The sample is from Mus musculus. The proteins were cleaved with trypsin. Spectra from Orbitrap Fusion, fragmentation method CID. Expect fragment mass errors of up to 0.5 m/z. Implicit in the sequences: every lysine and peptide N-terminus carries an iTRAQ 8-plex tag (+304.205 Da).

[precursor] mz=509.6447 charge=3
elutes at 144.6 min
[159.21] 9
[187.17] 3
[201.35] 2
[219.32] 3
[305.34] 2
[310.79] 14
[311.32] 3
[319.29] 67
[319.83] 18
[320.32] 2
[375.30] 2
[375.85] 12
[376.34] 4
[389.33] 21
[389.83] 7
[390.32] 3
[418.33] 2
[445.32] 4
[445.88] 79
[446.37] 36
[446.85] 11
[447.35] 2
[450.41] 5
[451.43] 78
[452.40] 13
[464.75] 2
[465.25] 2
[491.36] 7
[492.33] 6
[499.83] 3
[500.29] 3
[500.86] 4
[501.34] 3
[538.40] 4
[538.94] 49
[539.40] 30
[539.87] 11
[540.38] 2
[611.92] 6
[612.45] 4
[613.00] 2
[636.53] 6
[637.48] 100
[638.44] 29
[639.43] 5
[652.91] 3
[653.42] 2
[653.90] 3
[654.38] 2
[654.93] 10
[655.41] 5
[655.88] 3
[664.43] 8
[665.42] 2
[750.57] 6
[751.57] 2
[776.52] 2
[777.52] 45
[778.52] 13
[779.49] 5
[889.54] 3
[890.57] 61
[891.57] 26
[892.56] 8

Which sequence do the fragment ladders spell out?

The 3+ precursor ion, m/z 509.6447, has neutral mass 1525.912 Da.

y ions read from the C-terminal end; the starting point is water plus a proton (19.018):
y1 451.43: +432.41 = K(+304.21)
y2 637.48: +186.05 = W
y3 750.57: +113.09 = L/I
What remains between the final y ion and the whole peptide (MH+)? 776.35 = a stretch of undetermined residues

b ions: N-terminus first, starting mass one proton (1.007):
b1 418.33: +417.32 = L/I with the terminal +304.21
b3 664.43: +246.10 = possibly D + M, or F + V, or M(+15.99) + V (order not shown)
b4 777.52: +113.09 = L/I
b5 890.57: +113.05 = L/I
Subtract the last b ion from the whole peptide (MH+, less water): 618.34 = possibly K(+304.21) + W (order not shown)

So far the sequence reads L[246.10]LLWK, with masses in place of the unread parts. Any L could be I.

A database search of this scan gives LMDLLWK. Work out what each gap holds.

- MD: calculated 246.067, observed 246.10
Its calculated mass is 1525.915 Da, and the precursor gives 1525.912.

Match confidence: good
Ion assignments: y2 = 637.48; b5²⁺ = 445.88; y1 = 451.43; y2²⁺ = 319.29; b5 = 890.57; b6²⁺ = 538.94; b4 = 777.52; y2 isotope = 638.44; b5 isotope = 891.57; b4²⁺ = 389.33; b4 isotope = 778.52; y1 isotope = 452.40; y3²⁺ = 375.85; immonium W = 159.21; b3 = 664.43; y3 = 750.57; b3 isotope = 665.42; y3 isotope = 751.57; b1 = 418.33